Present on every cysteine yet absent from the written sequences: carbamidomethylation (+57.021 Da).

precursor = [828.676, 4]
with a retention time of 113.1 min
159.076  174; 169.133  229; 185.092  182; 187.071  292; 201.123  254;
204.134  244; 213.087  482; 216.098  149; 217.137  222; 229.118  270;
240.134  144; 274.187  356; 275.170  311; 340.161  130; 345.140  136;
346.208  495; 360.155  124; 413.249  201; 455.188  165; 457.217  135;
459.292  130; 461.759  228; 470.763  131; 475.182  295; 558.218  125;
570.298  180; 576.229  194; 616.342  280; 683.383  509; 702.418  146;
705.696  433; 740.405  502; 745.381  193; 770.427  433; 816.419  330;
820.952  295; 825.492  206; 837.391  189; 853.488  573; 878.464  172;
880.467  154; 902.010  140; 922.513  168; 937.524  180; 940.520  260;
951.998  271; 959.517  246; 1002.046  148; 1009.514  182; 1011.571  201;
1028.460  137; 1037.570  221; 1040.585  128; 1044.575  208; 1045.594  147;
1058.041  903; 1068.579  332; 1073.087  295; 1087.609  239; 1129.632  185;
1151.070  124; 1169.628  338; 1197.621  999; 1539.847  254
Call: AGGRDIIGLSAGEPDFDTPQNIKDAATAAIAAGK
Chance of being right: 99%
Modified residues: none; Elemental formula: C142H231N41O50; Bond coverage: 21 of 33; Taxon: Ruegeria pomeroyi; Residues the ladder does not order: A1-D5, P19-I22, D24-A26, T27-A29, G33-K34
Interpreted peaks: 1197.621: b13, 1058.041: y21++, 853.488: b9, 683.383: b7, 740.405: b8, 346.208: y4, 213.087: internal PD, 705.696: y21+++, 770.427: y16++, 1169.628: a13, 1068.579: b12, 275.170: y3, 475.182: internal PDFD, 820.952: y17++, 187.071: internal GE, 951.998: y19++, 229.118: internal DI, 940.520: b10, 201.123: internal LS, 1539.847: y16, 959.517: y11, 204.134: y2, 1087.609: y12, 461.759: b10-H2O++, 825.492: a9, 576.229: internal PDFDT, 1009.514: y20++, 185.092: internal PD-CO, 570.298: b6, 159.076: internal SA, 878.464: y18++, 922.513: b10-H2O, 216.098: internal SAG, 702.418: y8, 345.140: internal SAGE, 457.217: b5, 470.763: b10++, 340.161: internal PQN, 459.292: y5, 1040.585: a12, 360.155: internal PDF, 1151.070: y23++

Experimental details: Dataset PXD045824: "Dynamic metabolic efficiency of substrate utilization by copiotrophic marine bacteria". The study's record names Alteromonas macleodii and Ruegeria pomeroyi DSS-3. Sample details: strain: DSS-3; material: cells; medium: glucose + acetate. Enzyme: trypsin. MS/MS acquired on Orbitrap Fusion.